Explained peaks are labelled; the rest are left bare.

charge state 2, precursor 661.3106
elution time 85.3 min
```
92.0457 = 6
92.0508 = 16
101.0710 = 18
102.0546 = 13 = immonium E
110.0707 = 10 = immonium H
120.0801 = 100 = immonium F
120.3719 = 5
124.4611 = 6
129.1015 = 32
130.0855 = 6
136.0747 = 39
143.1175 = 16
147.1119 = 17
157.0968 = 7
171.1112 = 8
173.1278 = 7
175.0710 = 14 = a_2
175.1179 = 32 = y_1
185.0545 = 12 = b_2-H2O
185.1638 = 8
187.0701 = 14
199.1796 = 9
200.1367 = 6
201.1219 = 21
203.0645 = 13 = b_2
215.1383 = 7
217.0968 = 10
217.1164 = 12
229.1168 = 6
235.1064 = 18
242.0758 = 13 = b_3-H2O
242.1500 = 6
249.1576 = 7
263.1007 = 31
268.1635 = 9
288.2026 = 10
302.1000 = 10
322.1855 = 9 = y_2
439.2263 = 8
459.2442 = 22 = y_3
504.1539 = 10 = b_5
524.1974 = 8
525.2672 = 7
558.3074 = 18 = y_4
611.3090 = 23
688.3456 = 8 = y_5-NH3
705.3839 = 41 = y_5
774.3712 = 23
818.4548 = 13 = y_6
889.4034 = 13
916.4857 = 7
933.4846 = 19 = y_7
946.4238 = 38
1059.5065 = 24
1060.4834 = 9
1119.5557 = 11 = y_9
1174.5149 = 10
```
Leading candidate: DSGEDIFVHFR
Confidence: firm
Other possibilities: none in contention
Chemical formula: C59H84N16O19 | Theoretical neutral mass: 1320.6099 Da | Bond coverage: 8 of 10 | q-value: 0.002 | Order taken from the database: D1-S2, G3-E4

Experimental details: Metaproteomics of free-living bacterioplankton (0.2–3 µm) during a North Sea spring phytoplankton bloom, sampled at 7 am and 9 pm on three consecutive days to resolve semi-diurnal changes, plus single morning samples six days before and four days after to capture longer-term changes. Each filter was analysed in replicate by gel fractionation LC-MS/MS. The sample: organism: bacterioplankton community (unclassified bacteria); material: seawater, 0.2-3 µm filter fraction (free-living bacteria); setting: coastal North Sea, 1 m depth, spring phytoplankton bloom; time: sampling day 7; time of day: 9 pm (late); fraction: gel slice 19. Protease for the digest: trypsin. Mass spectrometer: Q Exactive. Fragmentation method: HCD.